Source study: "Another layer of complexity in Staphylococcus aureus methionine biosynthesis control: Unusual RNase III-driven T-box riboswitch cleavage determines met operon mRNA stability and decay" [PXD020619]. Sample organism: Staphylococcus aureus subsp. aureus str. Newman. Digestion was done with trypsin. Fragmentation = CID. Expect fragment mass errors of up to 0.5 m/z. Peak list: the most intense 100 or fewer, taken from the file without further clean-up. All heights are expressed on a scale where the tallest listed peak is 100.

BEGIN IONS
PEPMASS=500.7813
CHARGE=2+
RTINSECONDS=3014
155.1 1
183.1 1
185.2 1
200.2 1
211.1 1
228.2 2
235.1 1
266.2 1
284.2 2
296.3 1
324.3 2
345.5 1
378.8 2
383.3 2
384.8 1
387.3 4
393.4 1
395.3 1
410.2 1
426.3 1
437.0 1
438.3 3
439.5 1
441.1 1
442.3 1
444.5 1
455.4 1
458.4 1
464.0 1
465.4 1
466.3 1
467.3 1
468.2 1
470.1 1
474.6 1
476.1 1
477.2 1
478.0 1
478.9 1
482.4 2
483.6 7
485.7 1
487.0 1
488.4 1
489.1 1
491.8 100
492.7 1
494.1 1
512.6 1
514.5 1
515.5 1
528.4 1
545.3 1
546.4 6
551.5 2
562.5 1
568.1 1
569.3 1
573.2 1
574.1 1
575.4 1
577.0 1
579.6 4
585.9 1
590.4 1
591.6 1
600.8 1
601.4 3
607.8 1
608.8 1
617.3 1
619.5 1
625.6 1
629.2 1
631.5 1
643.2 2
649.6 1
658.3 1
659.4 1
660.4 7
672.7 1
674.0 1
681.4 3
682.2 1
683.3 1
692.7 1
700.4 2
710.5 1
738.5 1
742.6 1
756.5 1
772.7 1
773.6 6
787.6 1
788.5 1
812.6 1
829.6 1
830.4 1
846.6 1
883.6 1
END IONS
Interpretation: QVLNYVEK[Label:13C(6)15N(2)]
Confidence in the match: 99%
Mods: a heavy SILAC label on K8
Formula: C39[13C]6H73N9[15N]2O14
Theoretical neutral mass: 999.5480 Da
Precursor error: +0.0 ppm
Explained intensity: 66%
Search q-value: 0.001
Protein: Molybdenum ABC transporter, periplasmic molybdate-binding protein (modA, A0A0H3K9Z9)
Location: 182-189
Protein's organism: Staphylococcus aureus
Observed mass: 999.548 Da
Residues the ladder does not order: Q1-V2, V6-K8
Peak annotations: 491.8 [prec-H2O++], 660.4 [y5+], 546.4 [y4+], 773.6 [y6+], 387.3 [y6++], 601.4 [b5-NH3+], 438.3 [b4-NH3+], 383.3 [y3+], 700.4 [b6-NH3+], 324.3 [b3-NH3+], 439.5 [b4-NH3+ isotope]